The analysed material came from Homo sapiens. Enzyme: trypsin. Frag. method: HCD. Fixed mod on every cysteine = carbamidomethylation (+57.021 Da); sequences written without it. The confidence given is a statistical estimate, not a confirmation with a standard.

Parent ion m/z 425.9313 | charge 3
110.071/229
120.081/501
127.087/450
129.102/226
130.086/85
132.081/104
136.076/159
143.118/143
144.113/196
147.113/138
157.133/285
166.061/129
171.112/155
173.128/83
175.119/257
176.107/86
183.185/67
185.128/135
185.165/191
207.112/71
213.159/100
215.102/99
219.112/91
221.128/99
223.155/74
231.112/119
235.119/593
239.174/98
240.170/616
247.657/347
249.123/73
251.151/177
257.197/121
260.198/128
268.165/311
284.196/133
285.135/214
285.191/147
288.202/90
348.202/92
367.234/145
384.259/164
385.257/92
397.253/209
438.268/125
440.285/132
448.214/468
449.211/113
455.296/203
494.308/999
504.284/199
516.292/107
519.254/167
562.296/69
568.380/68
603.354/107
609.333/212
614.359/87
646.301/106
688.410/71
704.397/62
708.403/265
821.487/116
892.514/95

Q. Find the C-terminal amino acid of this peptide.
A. That is lysine (K).

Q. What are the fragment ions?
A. y1 +K 147.11, y2 +I 260.20, y3 +H 397.25, y4 +P 494.31, y4 2+ 247.66, y5 +D 609.33, y6 +V 708.40, y7 +I 821.49, b2 +(carb)-KL 285.19, b3 +V 384.26, b4 +A 455.30, b5 +I 568.38, y1-H2O 129.10, y1-NH3 130.09, b2-NH3 268.17, b3-NH3 367.23, b4-NH3 438.27, a1 144.11, a2 257.20, int. LVA 284.20, int. PHI 348.20, int. VDPH 449.21, imm(H) 110.07

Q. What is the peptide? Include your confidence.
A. (carb)-KLVAIVDPHIK 0.99

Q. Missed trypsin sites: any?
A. 1 in total, after K1.

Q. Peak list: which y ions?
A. y1, y2, y3, y4, y5, y6 and y7.

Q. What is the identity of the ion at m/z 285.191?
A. The peak at m/z 285.191 is b2: the first 2 residues (KL), charge 1+.

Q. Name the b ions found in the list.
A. b2, b3, b4 and b5.